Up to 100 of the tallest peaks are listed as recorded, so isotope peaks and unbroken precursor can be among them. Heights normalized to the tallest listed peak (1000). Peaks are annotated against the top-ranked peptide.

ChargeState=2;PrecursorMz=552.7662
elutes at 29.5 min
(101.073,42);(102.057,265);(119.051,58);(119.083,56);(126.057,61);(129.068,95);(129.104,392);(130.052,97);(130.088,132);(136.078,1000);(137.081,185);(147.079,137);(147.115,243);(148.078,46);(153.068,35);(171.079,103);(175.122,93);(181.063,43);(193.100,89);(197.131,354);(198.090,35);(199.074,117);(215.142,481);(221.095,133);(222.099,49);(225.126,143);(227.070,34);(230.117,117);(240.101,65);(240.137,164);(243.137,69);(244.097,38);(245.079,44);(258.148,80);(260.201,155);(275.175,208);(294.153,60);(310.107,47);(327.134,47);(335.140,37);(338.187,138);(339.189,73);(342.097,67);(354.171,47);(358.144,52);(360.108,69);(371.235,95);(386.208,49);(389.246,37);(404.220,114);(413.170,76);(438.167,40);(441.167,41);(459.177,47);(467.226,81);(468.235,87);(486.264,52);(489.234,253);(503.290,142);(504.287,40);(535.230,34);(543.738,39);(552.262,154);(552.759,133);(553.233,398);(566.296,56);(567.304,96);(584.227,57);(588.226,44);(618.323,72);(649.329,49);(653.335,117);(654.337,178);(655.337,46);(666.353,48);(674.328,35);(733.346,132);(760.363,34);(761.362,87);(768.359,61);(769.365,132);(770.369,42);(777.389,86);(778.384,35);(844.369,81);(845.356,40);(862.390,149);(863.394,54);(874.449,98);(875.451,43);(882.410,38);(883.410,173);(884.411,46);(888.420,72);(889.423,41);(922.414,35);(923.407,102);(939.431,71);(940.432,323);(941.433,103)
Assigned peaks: 101.073 is immonium Q; 102.057 is a1; 129.068 is y1-H2O; 130.052 is y1-NH3; 147.079 is y1; 215.142 is a2; 225.126 is b2-H2O; 243.137 is b2; 258.148 is y2-NH3; 275.175 is y2; 342.097 is internal-EDD-H2O; 354.171 is b3-H2O; 360.108 is internal-EDD; 386.208 is y3-H2O; 404.220 is y3; 459.177 is internal-EDDV; 486.264 is y4-NH3; 503.290 is y4; 584.227 is b5-H2O; 618.323 is y5; 733.346 is y6; 845.356 is y7-NH3; 862.390 is y7; 863.394 is y7 13C; 940.432 is b8-H2O; 941.433 is b8-H2O 13C
Peptide call: EIEDDVEKQ
Confidence: 0.99
Lower-ranked matches: -
Molecular formula: C45H73N11O21 | Calculated mass: 1103.4982 Da | Explained intensity: 29% | Bond coverage: 7 of 8 | Protein match: Adapter protein MecA (mecA, A0A1D2L7U5) | Position in protein: 102-110 | Residues whose order the peaks leave open: E1-I2

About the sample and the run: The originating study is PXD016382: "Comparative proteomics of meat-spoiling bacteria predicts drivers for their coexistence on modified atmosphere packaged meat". Sample details: material: bacterial cells; medium: meat simulation medium; time: exponential growth phase. Peptides were generated by digestion with trypsin. Precursors were fragmented using HCD; instrument: Q Exactive HF-X.